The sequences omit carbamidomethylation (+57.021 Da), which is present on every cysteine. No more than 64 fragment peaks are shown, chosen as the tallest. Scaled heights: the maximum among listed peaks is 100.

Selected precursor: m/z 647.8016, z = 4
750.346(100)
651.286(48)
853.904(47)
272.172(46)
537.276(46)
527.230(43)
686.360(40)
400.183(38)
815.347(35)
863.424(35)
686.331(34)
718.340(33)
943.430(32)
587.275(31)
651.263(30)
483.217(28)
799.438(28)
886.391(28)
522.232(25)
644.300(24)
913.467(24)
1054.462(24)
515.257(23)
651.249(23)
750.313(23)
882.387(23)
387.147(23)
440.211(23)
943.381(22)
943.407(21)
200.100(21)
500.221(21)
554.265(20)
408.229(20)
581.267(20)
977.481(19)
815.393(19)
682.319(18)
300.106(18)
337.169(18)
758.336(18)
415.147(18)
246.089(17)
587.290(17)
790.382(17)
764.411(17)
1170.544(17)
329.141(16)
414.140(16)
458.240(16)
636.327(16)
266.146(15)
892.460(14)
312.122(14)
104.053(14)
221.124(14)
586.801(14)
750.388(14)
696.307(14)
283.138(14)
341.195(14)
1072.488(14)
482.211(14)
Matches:
1. AQEAPGQAEPPAAAEVQGAGNENEPR, high, 99%
Mods: none; Chemical formula: C106H166N34O42; Precursor error: -4.9 ppm; Explained intensity: 33%; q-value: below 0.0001; Source protein: Na(+)/H(+) exchange regulatory cofactor NHE-RF1 (NHERF1, O14745); Organism: Homo sapiens; Precursor neutral mass: 2587.177 Da; Stretches of unproven order: A1-Q2, P5-G6, A8-E9, P10-E15, V16-Q17, A19-G20, N23-E24, P25-R26
Peak assignments: 200.100 b2, 272.172 y2, 283.138 internal PGQ, 312.122 b3-17, 329.141 b3, 400.183 b4, 440.211 internal PAAAE, 483.217 internal PGQAE, 515.257 y4, 527.230 y10-18^2, 554.265 b6, 644.300 y5, 682.319 b7, 758.336 y6, 853.904 y17^2, 882.387 b9, 886.391 y8, 943.430 y9, 1054.462 y10-17, 1170.544 y11

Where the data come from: The sample material stems from Homo sapiens. Recorded for this sample: material: induced pluripotent stem cells; strain: 32R1-P32. Peptides were produced with trypsin as the protease. Data were collected on TripleTOF 5600.